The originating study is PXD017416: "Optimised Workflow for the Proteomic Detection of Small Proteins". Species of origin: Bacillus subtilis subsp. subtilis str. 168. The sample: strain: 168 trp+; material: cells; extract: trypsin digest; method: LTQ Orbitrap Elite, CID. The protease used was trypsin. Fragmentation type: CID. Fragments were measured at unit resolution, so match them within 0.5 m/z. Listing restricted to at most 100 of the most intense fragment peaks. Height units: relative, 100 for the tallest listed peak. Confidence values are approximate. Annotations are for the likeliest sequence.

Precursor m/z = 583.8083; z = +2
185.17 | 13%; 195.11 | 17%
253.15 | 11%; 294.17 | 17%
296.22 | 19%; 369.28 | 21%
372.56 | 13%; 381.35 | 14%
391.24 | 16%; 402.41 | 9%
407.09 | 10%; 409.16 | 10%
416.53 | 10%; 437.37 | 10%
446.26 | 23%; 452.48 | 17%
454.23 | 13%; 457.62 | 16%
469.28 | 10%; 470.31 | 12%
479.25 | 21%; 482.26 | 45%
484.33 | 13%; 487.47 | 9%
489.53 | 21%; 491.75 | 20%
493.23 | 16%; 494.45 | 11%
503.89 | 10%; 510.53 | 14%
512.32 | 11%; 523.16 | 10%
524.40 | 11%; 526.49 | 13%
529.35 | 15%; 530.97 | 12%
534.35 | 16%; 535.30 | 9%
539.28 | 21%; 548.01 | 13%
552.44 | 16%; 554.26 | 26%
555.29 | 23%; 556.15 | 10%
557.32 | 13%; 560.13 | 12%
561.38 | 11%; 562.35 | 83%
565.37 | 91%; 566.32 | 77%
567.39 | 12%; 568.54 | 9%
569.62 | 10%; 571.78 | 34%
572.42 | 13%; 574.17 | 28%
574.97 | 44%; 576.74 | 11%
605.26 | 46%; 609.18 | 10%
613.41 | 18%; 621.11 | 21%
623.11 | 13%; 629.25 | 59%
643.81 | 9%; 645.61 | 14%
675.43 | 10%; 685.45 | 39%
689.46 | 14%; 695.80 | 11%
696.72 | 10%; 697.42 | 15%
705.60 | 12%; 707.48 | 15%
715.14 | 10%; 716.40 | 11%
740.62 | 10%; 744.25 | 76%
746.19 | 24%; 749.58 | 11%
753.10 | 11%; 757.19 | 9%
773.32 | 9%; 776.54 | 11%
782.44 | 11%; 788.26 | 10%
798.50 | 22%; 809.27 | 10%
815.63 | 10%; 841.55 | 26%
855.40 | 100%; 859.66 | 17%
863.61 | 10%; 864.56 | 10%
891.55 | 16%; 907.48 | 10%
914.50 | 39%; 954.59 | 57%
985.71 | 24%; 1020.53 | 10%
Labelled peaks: y2 253.15; b3 391.24; y5 562.35; parent-H2O^2 574.97; b5 605.26; y6 675.43; y7 776.54; b8 914.50
Proposed peptide: NEFTLPLVAY
Estimated confidence: likely, 75%
Neutral mass: 1165.602 Da